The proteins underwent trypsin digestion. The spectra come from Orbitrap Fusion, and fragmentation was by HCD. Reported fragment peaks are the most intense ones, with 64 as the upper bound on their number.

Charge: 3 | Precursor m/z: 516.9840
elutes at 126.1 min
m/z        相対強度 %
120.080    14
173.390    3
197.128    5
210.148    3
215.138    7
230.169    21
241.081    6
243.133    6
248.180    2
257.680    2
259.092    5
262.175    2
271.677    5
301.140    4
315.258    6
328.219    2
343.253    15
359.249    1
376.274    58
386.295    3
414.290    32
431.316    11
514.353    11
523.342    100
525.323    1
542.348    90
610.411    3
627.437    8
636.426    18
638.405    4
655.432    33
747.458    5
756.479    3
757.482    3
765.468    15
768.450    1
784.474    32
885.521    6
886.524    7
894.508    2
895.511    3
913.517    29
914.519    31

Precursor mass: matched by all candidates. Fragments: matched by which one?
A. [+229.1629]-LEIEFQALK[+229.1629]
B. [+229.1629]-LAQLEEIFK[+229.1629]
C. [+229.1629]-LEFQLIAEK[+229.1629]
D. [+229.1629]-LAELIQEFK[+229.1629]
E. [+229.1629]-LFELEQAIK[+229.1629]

[+229.1629]-LAQLEEIFK[+229.1629], listed as B. Count the b and y ions that match: 2 for A, 12 for B, 2 for C, 5 for D and 2 for E.

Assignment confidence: 99%
Peak annotations: 376.274 (y1+), 523.342 (y2+), 262.175 (y2++), 636.426 (y3+), 765.468 (y4+), 894.508 (y5+), 343.253 (b1+), 414.290 (b2+), 542.348 (b3+), 655.432 (b4+), 784.474 (b5+), 913.517 (b6+), 359.249 (y1-NH3+), 747.458 (y4-H2O+), 525.323 (b3-NH3+), 638.405 (b4-NH3+), 895.511 (b6-H2O+), 315.258 (a1+), 386.295 (a2+), 514.353 (a3+), 627.437 (a4+), 756.479 (a5+), 885.521 (a6+), 215.138 (internal LE-CO), 241.081 (internal EE-H2O), 243.133 (internal LE), 259.092 (internal EE), 120.080 (Imm-F), 230.169 (cleaved tag), 914.519 (b6+ isotope)